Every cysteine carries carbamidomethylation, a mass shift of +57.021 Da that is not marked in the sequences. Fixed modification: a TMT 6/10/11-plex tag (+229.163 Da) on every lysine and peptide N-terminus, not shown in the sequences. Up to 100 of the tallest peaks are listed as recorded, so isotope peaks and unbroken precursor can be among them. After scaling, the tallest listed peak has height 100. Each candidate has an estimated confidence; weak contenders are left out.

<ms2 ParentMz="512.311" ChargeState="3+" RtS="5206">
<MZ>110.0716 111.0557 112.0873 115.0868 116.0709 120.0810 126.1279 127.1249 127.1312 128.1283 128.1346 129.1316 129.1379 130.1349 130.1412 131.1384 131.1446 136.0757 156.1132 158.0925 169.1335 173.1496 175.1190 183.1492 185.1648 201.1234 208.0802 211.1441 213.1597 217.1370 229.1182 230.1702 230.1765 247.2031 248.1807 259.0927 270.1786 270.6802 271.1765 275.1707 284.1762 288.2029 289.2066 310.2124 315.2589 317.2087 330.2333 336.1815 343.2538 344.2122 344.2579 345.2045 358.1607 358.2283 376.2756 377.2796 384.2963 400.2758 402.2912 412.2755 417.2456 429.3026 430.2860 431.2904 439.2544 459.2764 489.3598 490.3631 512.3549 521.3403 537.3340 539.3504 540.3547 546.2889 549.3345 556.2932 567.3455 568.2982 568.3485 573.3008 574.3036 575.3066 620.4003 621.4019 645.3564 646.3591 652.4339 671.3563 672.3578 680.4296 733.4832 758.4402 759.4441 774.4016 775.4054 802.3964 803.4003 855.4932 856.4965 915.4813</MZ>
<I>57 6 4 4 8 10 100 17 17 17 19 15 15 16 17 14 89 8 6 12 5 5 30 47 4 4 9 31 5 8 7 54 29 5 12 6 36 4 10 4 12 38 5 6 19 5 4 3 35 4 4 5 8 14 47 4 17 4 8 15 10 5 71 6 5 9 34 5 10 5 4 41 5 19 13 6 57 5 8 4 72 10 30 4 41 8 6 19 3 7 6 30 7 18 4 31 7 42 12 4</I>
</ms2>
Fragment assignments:
110.0716  imm. H
112.0873  imm. R-NH3
126.1279  tag reporter
127.1249  tag reporter
127.1312  tag reporter
128.1283  tag reporter
128.1346  tag reporter
129.1316  tag reporter
129.1379  tag reporter
130.1349  tag reporter
130.1412  tag reporter
131.1384  tag reporter
131.1446  tag reporter
158.0925  y1-NH3+
175.1190  y1+
183.1492  int. LP-CO
185.1648  int. LV-CO
201.1234  int. VE-CO
211.1441  int. LP
213.1597  int. LV
229.1182  int. VE
230.1702  cleaved tag
259.0927  int. EE
271.1765  y2-NH3+
275.1707  b3-H2O++
284.1762  b3++
288.2029  y2+
289.2066  y2+ M+1
310.2124  int. PLV
315.2589  a1+
343.2538  b1+
344.2579  b1+ M+1
358.1607  int. VEE
402.2912  a2+
412.2755  b2-H2O+
417.2456  y3+
430.2860  b2+
431.2904  b2+ M+1
439.2544  int. PLVE
539.3504  a3+
540.3547  a3+ M+1
546.2889  y4+
549.3345  b3-H2O+
567.3455  b3+
568.2982  int. PLVEE
568.3485  b3+ M+1
645.3564  y5+
646.3591  y5+ M+1
652.4339  a4+
680.4296  b4+
758.4402  y6+
759.4441  y6+ M+1
855.4932  y7+
856.4965  y7+ M+1
Matches: {"ISHLPLVEELR": "very high, 99%"}
Mods: only the fixed ones
Elemental formula: C67[13C]4H120N17[15N]O19
Monoisotopic mass: 1533.9082 Da
Explained intensity: 68%
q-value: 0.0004
Taxon: Homo sapiens
Measured neutral mass: 1533.911 Da

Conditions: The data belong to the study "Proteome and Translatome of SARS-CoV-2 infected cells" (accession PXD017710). Species: Homo sapiens. The sample: run type: fraction series; material: cells; fraction: 5. The protease here was trypsin. Mass spectrometer: Q Exactive HF. Fragmentation method: HCD.